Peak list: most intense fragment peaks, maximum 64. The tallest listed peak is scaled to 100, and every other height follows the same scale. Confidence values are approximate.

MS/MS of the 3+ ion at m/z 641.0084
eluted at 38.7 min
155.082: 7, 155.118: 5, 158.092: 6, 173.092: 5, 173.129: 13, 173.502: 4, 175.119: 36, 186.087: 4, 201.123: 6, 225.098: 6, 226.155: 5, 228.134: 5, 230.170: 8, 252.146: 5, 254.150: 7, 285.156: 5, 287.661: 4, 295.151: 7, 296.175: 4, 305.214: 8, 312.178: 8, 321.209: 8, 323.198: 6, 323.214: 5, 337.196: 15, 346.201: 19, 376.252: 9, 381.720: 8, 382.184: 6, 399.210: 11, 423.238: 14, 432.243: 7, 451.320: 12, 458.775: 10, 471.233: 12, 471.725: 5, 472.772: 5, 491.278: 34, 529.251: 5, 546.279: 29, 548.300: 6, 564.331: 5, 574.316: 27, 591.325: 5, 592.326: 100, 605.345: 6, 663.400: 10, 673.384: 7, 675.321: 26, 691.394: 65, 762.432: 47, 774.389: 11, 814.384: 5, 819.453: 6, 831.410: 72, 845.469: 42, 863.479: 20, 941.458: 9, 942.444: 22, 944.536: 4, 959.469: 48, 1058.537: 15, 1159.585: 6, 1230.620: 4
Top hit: [+304.2071]-ADTVATVQGVEFSHR - very high, 99%
Elemental formula: C77[13C]7H134N22[15N]2O27
Theoretical neutral mass: 1920.0026 Da
Share of listed intensity explained: 82%
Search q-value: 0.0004
Taxon: Rattus norvegicus
Neutral mass: 1920.003 Da
Fragment assignments: 175.12: y1, 312.18: y2, 399.21: y3, 546.28: y4, 675.32: y5, 774.39: y6, 831.41: y7, 959.47: y8, 1058.54: y9, 1159.59: y10, 1230.62: y11, 376.25: b1, 491.28: b2, 592.33: b3, 691.39: b4, 762.43: b5, 863.48: b6, 158.09: y1-17, 295.15: y2-17, 382.18: y3-17, 529.25: y4-17, 814.38: y7-17, 941.46: y8-18, 942.44: y8-17, 471.23: y8-18^2+, 471.73: y8-17^2+, 574.32: b3-18, 673.38: b4-18, 845.47: b6-18, 944.54: b7-18, 564.33: a3, 663.40: a4, 155.08: internal-AT-18, 173.09: internal-AT, 173.13: internal-TV-28, 186.09: internal-QG, 201.12: internal-TV, 225.10: internal-SH, 228.13: internal-VQ, 285.16: internal-VQG, 305.21: whole tag

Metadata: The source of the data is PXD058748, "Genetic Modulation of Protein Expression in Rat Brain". In terms of species, the sample is from Rattus norvegicus. Experimental condition: material: whole brain. Enzyme: trypsin. Recorded with HCD fragmentation (instrument: Orbitrap Fusion).